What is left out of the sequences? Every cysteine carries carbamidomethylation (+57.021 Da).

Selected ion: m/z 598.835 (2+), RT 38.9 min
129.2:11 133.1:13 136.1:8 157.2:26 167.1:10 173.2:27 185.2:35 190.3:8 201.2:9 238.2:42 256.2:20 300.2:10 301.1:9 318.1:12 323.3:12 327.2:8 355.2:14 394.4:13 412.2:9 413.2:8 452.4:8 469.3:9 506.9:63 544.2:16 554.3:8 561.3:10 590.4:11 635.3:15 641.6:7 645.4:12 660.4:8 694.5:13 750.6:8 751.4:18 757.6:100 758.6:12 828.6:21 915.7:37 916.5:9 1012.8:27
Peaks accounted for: {"561.3": "y6", "660.4": "y7 +V", "757.6": "y8 +P", "828.6": "y9 +A", "915.7": "y10 +S", "1012.8": "y11 +P", "506.9": "y11²⁺", "185.2": "b2 +AL", "157.2": "a2", "758.6": "y8 iso1", "916.5": "y10 iso1"}
Suggested sequence: ALPSAPVSQAAGK
Certainty: 0.99
PTMs: none
Molecular formula: C52H89N15O17
Intensity explained: 49%
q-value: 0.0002
Neutral mass: 1195.655 Da
Residues the ladder does not order: A1-L2, S8-K13

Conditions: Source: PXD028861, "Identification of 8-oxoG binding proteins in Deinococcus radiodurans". Species sampled: Deinococcus radiodurans R1 = ATCC 13939 = DSM 20539. Sample conditions: strain: R1 (ATCC 13939); material: whole-cell lysate; genotype: wild type; treatment: 8-oxoG-modified RNA bait; medium: TGY; time: harvested at OD600 0.8; extract: RNA affinity pull-down eluate. Enzyme used for proteolysis: trypsin. Fragmentation: HCD. Fragment tolerance: 0.5 m/z.